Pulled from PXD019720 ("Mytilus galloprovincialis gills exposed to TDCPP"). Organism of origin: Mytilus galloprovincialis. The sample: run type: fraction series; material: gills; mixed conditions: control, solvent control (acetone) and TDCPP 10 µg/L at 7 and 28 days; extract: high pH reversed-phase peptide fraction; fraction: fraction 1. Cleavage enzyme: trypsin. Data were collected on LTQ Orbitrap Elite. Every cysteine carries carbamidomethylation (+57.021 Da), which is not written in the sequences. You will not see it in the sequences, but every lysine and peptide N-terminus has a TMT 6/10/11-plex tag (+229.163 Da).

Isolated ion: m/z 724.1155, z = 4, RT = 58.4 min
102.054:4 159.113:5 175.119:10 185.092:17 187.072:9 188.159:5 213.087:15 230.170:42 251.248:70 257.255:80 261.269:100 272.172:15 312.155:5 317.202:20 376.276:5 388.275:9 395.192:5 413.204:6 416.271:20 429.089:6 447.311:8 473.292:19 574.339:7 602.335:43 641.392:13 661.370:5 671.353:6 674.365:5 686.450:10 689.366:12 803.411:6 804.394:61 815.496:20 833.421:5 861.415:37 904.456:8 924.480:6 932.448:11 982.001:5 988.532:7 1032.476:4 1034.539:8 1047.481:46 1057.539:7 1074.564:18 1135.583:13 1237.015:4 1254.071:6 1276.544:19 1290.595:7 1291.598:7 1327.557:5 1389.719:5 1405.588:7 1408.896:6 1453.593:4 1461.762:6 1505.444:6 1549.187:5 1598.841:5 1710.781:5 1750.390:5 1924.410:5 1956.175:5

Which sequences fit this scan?
SVGESDGADNDEGKSGDEGKPR (confidence 0.99)

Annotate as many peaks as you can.
175.119: y1+, 272.172: y2+, 686.450: y4+, 815.496: y5+, 1074.564: y8+, 317.202: b1+, 416.271: b2+, 473.292: b3+, 602.335: b4+, 689.366: b5+, 804.394: b6+, 861.415: b7+, 932.448: b8+, 1047.481: b9+, 1276.544: b11+, 1405.588: b12+, 1057.539: y8-NH3+, 671.353: b5-H2O+, 388.275: a2+, 574.339: a4+, 661.370: a5+, 833.421: a7+, 904.456: a8+, 187.072: int. GE, 102.054: immonium E, 230.170: intact tag

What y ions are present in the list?
y1, y2, y4, y5 and y8.

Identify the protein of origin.
Methenyltetrahydrofolate synthase domain-containing protein (MGAL_10B085656, A0A8B6HRA5), residues 379 to 400.

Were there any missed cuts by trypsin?
Missed after K14; count 1.

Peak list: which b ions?
b1, b2, b3, b4, b5, b6, b7, b8, b9, b11 and b12.